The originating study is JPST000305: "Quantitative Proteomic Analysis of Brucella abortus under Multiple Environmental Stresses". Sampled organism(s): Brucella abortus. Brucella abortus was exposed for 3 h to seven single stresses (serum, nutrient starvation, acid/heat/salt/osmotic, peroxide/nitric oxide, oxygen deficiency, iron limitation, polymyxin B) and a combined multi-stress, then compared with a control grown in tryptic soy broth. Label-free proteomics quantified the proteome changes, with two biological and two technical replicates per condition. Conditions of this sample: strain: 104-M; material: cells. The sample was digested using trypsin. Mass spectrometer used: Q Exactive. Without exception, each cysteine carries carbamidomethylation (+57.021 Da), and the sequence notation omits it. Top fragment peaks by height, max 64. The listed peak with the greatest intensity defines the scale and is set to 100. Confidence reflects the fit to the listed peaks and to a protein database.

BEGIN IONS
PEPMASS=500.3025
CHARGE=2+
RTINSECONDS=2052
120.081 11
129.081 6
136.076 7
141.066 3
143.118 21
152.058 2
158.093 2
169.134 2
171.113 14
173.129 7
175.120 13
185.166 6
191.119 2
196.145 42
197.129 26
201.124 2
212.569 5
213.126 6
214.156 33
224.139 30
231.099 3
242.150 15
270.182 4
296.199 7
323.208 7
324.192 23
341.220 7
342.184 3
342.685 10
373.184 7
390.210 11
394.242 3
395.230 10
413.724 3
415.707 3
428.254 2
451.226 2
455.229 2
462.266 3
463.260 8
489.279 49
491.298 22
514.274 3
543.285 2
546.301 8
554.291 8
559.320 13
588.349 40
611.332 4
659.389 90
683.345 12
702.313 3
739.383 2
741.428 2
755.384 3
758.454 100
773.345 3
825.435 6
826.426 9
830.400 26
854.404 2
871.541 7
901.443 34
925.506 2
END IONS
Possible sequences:
1. QLVAVVNTR 99%
Mods: none
Matched intensity: 62%
Bond coverage: 7 of 8
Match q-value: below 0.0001
Protein's organism: Brucella abortus
Residues whose order the peaks leave open: N7-T8
Matched peaks: 143.118 is internal-VA-CO, 158.093 is y1-NH3, 171.113 is internal-VA, 175.120 is y1, 214.156 is a2, 224.139 is b2-H2O, 242.150 is b2, 270.182 is internal-VAV, 323.208 is b3-H2O, 324.192 is b3-NH3, 341.220 is b3, 373.184 is y3-NH3, 390.210 is y3, 394.242 is b4-H2O, 395.230 is b4-NH3, 489.279 is y4, 491.298 is p-H2O++, 588.349 is y5, 659.389 is y6, 741.428 is y7-NH3, 758.454 is y7, 871.541 is y8